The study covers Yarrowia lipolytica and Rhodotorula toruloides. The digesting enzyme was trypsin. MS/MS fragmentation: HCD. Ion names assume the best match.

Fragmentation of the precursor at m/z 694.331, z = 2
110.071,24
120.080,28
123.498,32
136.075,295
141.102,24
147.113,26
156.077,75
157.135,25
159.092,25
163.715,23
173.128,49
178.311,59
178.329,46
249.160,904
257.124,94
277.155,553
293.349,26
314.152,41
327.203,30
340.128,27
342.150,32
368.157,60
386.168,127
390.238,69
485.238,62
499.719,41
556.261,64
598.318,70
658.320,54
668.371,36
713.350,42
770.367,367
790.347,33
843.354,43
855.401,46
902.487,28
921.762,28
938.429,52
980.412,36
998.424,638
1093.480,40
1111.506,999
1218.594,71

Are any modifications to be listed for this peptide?
Yes, modified as follows: N-ethylmaleimide on C4.

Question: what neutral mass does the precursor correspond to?
1386.647 Da, obtained as 2 × (m/z − 1.00728).

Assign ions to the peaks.
156.077 [y1 +H] | 257.124 [y2 +T] | 386.168 [y3 +E] | 485.238 [y4 +V] | 598.318 [y5 +L] | 713.350 [y6 +D] | 770.367 [y7 +G] | 998.424 [y8 +C(nem)] | 499.719 [y8^2] | 1111.506 [y9 +L] | 556.261 [y9^2] | 277.155 [b2 +YI] | 390.238 [b3 +L] | 790.347 [b6 +C(nem)GD] | 368.157 [y3-H2O] | 980.412 [y8-H2O] | 249.160 [a2] | 314.152 [internal LC(nem)-CO] | 342.150 [internal LC(nem)] | 110.071 [immonium H] | 136.075 [immonium Y]

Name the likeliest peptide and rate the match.
YILC(nem)GDLVETH
Certainty: high
Other possibilities: nothing close

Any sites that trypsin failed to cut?
No.

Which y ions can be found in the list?
y1, y2, y3, y4, y5, y6, y7, y8 and y9.

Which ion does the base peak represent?
You are looking at y9 at m/z 1111.506, which corresponds to the last 9 residues (LCGDLVETH), charge 1+.